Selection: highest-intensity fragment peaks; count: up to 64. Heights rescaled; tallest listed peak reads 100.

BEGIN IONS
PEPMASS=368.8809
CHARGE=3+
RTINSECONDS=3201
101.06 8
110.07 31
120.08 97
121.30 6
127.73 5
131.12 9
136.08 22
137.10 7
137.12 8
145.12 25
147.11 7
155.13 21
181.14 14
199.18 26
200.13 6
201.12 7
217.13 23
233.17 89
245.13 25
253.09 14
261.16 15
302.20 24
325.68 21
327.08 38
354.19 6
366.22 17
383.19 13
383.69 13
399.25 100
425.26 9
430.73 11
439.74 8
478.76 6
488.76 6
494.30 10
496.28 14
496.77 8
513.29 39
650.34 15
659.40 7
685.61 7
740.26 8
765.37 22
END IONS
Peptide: ILLDHFANR(+6) 0.50; LLLDHFANR(+6) 0.50
The sequence fits with Ile and with Leu.
Measured neutral mass: 1103.621 Da
Fragment assignments (top candidate): immonium H at 110.07, immonium F at 120.08, y1+ at 181.14, a2+ at 199.18, y5++ at 325.68, y3+ at 366.22, y6++ at 383.19, y7-H2O++ at 430.73, y7++ at 439.74, y8++ at 496.28, y4+ at 513.29, y5+ at 650.34, y6+ at 765.37

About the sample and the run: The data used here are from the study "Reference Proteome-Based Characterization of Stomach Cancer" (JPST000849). Taxon: Homo sapiens. Experimental condition: strain: SNU-16; material: cells; health: stomach cancer; fraction: fraction 6. Proteolysis was carried out with trypsin. The measurements used Q Exactive as the mass spectrometer and HCD for fragmentation.